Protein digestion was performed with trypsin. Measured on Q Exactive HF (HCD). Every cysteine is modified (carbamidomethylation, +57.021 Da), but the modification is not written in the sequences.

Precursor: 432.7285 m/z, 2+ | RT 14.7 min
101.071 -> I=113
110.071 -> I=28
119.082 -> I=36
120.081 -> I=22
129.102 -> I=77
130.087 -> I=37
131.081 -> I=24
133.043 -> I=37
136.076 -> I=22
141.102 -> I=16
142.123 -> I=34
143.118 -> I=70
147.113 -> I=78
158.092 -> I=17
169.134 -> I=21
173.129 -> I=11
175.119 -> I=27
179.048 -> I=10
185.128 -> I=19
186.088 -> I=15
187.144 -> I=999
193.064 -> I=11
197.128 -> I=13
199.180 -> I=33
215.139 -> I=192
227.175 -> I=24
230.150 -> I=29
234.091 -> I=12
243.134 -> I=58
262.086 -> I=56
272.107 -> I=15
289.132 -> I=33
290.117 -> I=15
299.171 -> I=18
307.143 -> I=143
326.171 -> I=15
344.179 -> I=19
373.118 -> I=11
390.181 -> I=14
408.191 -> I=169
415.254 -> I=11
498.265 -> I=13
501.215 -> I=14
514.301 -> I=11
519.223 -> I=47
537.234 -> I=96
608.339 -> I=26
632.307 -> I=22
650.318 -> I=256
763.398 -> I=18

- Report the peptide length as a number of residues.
  Residues: 7.

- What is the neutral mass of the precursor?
  Computed: 863.442 Da. Method: (m/z − 1.00728) × 2.

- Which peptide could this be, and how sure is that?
  1) TLLETCK (near certain)

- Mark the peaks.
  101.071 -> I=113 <unknown>
110.071 -> I=28 <unknown>
119.082 -> I=36 <unknown>
120.081 -> I=22 <unknown>
129.102 -> I=77 <y1-H2O>
130.087 -> I=37 <y1-NH3>
131.081 -> I=24 <unknown>
133.043 -> I=37 <C(cam) immonium>
136.076 -> I=22 <unknown>
141.102 -> I=16 <unknown>
142.123 -> I=34 <unknown>
143.118 -> I=70 <unknown>
147.113 -> I=78 <y1>
158.092 -> I=17 <unknown>
169.134 -> I=21 <unknown>
173.129 -> I=11 <unknown>
175.119 -> I=27 <unknown>
179.048 -> I=10 <unknown>
185.128 -> I=19 <unknown>
186.088 -> I=15 <unknown>
187.144 -> I=999 <a2>
193.064 -> I=11 <unknown>
197.128 -> I=13 <b2-H2O>
199.180 -> I=33 <internal LL-CO>
215.139 -> I=192 <b2>
227.175 -> I=24 <internal LL>
230.150 -> I=29 <unknown>
234.091 -> I=12 <internal TC-CO>
243.134 -> I=58 <internal LE>
262.086 -> I=56 <internal TC>
272.107 -> I=15 <unknown>
289.132 -> I=33 <y2-H2O>
290.117 -> I=15 <y2-NH3>
299.171 -> I=18 <unknown>
307.143 -> I=143 <y2>
326.171 -> I=15 <internal LET-H2O>
344.179 -> I=19 <internal LET>
373.118 -> I=11 <unknown>
390.181 -> I=14 <y3-H2O>
408.191 -> I=169 <y3>
415.254 -> I=11 <unknown>
498.265 -> I=13 <unknown>
501.215 -> I=14 <unknown>
514.301 -> I=11 <unknown>
519.223 -> I=47 <y4-H2O>
537.234 -> I=96 <y4>
608.339 -> I=26 <unknown>
632.307 -> I=22 <y5-H2O>
650.318 -> I=256 <y5>
763.398 -> I=18 <y6>

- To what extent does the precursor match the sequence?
  m/z calculated: 432.7284. Resulting error: +0.2 ppm.